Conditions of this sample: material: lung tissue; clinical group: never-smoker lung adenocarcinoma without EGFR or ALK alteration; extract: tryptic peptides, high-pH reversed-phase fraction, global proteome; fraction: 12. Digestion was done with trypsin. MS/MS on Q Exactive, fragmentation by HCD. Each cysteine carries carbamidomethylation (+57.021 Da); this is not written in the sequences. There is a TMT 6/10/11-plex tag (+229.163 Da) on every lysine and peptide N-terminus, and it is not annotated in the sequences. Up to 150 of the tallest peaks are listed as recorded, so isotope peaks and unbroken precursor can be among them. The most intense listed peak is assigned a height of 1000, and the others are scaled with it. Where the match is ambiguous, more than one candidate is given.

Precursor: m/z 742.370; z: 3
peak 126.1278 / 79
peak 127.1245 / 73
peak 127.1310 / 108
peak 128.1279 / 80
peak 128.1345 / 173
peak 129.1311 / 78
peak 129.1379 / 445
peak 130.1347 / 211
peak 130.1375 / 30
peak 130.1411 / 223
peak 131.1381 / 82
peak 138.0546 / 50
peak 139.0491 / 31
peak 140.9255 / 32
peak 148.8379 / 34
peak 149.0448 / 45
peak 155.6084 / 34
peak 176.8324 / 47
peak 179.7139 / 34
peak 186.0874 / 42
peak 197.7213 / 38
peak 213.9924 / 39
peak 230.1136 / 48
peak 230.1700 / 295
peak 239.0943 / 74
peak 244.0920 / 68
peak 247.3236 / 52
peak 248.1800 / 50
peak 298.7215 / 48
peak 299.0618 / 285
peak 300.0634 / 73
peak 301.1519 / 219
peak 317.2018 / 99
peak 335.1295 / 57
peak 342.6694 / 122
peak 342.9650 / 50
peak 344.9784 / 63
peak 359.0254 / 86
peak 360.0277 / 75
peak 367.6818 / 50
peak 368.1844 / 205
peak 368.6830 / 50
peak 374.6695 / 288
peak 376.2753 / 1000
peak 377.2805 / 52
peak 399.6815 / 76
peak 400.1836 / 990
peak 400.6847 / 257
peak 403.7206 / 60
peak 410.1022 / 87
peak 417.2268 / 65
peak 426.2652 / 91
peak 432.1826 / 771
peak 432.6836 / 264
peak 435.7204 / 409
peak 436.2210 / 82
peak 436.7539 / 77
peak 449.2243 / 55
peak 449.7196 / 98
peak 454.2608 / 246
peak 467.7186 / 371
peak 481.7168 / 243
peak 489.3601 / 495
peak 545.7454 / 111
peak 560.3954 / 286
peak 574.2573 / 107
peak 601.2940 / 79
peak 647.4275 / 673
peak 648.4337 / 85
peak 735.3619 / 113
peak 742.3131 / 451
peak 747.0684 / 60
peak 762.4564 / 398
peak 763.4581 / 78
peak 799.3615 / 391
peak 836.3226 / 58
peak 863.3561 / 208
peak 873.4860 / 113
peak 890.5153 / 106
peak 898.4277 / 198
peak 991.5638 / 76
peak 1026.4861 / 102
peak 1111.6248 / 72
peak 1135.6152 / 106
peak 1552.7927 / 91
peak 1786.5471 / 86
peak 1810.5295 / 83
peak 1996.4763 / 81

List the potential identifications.
SHM(ox)M(ox)DVQGSTQDSAIK (very strong, 99%)

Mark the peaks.
126.1278: reporter ion | 127.1245: reporter ion | 127.1310: reporter ion | 128.1279: reporter ion | 128.1345: reporter ion | 129.1311: reporter ion | 129.1379: reporter ion | 130.1347: reporter ion | 130.1375: reporter ion | 130.1411: reporter ion | 131.1381: reporter ion | 186.0874: internal QG | 230.1136: internal TQ | 230.1700: whole tag | 244.0920: internal QD | 301.1519: b3²⁺ | 317.2018: b1 | 374.6695: b4²⁺ | 376.2753: y1 | 377.2805: y1 iso1 | 400.1836: internal DVQG | 410.1022: internal M(ox)M(ox)D | 426.2652: a2 | 432.1826: b5²⁺ | 432.6836: b5²⁺ iso1 | 436.7539: y6-H2O²⁺ | 454.2608: b2 | 481.7168: b6²⁺ | 489.3601: y2 | 545.7454: b7²⁺ | 560.3954: y3 | 574.2573: b8²⁺ | 601.2940: b3 | 647.4275: y4 | 648.4337: y4 iso1 | 762.4564: y5 | 763.4581: y5 iso1 | 799.3615: b5-CH4SO | 863.3561: b5 | 873.4860: y6-NH3 | 890.5153: y6 | 898.4277: b6-CH4SO | 991.5638: y7 | 1026.4861: b7-CH4SO | 1135.6152: y9